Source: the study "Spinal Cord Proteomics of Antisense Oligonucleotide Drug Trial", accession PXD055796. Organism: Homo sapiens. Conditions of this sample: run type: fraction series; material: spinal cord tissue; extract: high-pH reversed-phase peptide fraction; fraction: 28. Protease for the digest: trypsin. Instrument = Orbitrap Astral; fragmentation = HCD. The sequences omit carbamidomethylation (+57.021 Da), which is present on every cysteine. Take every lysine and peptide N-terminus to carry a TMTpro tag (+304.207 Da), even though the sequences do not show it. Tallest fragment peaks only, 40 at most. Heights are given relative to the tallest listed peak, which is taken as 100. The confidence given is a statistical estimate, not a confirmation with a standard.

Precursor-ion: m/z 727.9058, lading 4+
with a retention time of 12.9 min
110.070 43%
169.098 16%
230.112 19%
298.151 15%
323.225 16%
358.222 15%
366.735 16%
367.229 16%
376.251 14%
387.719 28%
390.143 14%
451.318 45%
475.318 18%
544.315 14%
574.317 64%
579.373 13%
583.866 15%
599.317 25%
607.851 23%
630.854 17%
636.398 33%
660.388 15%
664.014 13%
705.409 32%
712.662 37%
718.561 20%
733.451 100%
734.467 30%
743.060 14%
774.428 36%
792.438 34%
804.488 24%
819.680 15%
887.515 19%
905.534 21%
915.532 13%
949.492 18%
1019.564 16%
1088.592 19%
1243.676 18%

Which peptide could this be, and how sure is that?
AVTESINQLITLCTQQAPGQK
ID confidence: very high
Other contenders: nothing close

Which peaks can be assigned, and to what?
internal AP 169.098, internal TQ 230.112, y4++ 367.229, b1+ 376.251, internal CTQ 390.143, y1+ 451.318, b2+ 475.318, y2+ 579.373, y3+ 636.398, b4+ 705.409, y4+ 733.451, b5-H2O+ 774.428, b5+ 792.438, y5+ 804.488, b6-H2O+ 887.515, b6+ 905.534, b7+ 1019.564, b9-NH3+ 1243.676

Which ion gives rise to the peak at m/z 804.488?
Ion y5+ is the peak at m/z 804.488: the last 5 residues (APGQK), charge 1+.

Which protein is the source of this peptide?
Talin-2 (TLN2, Q9Y4G6), residues 1343 to 1363.

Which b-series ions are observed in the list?
b1, b2, b4, b5, b6 and b7.

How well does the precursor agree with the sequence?
Calculated m/z: 727.9069; error: -1.5 ppm.